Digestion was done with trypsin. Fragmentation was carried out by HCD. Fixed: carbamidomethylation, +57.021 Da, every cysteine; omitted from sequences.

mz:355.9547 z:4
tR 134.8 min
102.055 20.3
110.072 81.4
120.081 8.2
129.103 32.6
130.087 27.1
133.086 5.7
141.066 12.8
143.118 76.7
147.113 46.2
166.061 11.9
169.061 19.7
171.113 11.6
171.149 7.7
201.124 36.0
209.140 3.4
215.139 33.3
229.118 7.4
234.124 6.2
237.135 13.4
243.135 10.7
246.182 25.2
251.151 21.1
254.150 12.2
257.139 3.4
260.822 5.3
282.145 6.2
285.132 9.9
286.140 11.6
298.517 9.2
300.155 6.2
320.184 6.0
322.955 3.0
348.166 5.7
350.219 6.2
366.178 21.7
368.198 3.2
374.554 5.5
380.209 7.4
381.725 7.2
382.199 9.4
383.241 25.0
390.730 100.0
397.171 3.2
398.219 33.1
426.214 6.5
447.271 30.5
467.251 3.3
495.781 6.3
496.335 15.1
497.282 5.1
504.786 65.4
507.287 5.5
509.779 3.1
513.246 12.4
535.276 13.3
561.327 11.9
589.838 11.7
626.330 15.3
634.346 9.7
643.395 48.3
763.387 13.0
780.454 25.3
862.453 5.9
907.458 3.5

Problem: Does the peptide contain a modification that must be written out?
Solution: Nope.

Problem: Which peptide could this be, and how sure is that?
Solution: IEGLDIHFIHVK (prob. 99%)

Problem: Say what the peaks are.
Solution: 102.055 is imm E | 110.072 is imm H | 120.081 is imm F | 129.103 is y1-H2O | 130.087 is y1-NH3 | 143.118 is internal GL-CO | 147.113 is y1 | 171.113 is internal GL | 201.124 is internal LD-CO | 209.140 is internal HV-CO | 215.139 is y5+++ | 229.118 is internal LD | 237.135 is internal HV | 243.135 is b2 | 246.182 is y2 | 251.151 is internal IH | 257.139 is internal HF-CO | 260.822 is y6+++ | 282.145 is b3-H2O | 285.132 is internal HF | 286.140 is internal GLD | 298.517 is y7+++ | 300.155 is b3 | 350.219 is internal IHV | 366.178 is internal DIH | 374.554 is y9+++ | 383.241 is y3 | 390.730 is y6++ | 398.219 is internal IHF | 447.271 is y7++ | 495.781 is y8-H2O++ | 504.786 is y8++ | 513.246 is internal DIHF | 535.276 is internal HFIH | 561.327 is y9++ | 589.838 is y10++ | 643.395 is y5 | 780.454 is y6

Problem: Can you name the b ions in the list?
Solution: b2 and b3.

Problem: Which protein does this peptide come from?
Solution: Epoxide hydrolase 1 (EPHX1, P07099), residues 120 to 131.

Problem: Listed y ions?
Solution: y1, y2, y3, y5, y6, y7, y8, y9 and y10.